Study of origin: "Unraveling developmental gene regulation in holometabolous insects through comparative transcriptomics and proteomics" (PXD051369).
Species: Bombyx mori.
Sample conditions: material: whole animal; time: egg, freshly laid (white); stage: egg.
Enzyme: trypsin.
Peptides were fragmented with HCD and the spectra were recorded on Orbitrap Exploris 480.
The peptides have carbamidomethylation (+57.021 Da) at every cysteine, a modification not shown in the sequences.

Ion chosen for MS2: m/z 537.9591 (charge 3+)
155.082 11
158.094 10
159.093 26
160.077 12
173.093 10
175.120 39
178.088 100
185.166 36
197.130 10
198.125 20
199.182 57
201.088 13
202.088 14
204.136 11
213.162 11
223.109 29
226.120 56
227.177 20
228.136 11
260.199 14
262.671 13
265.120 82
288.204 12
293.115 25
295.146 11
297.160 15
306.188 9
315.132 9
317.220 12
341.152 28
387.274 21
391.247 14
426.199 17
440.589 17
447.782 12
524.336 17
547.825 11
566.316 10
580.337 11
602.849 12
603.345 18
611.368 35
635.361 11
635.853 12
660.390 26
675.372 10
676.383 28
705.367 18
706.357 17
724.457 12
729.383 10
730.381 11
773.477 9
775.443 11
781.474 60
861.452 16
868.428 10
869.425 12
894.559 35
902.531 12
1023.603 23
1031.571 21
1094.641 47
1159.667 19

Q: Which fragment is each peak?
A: 158.09 = y1-NH3, 175.12 = y1, 262.67 = y4(2+), 265.12 = a2, 288.20 = y2, 293.12 = b2, 297.16 = internal PQA, 306.19 = y5(2+), 387.27 = y3, 426.20 = internal EPQA, 440.59 = y12(3+), 447.78 = y8(2+), 524.34 = y4, 547.83 = y10(2+), 602.85 = y11-H2O(2+), 603.35 = y11-NH3(2+), 611.37 = y5, 724.46 = y6, 781.47 = y7, 894.56 = y8, 1023.60 = y9, 1094.64 = y10

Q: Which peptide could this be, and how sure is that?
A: YEPQAELGLSHVLR (0.99)
Looks chimeric with: ILVQKEELTLEGIK (3+, m/z 538.32): 227.18 = b2, 260.20 = y2, 317.22 = y3, 773.48 = y7, 902.53 = y8, 1031.57 = y9, 1159.67 = y10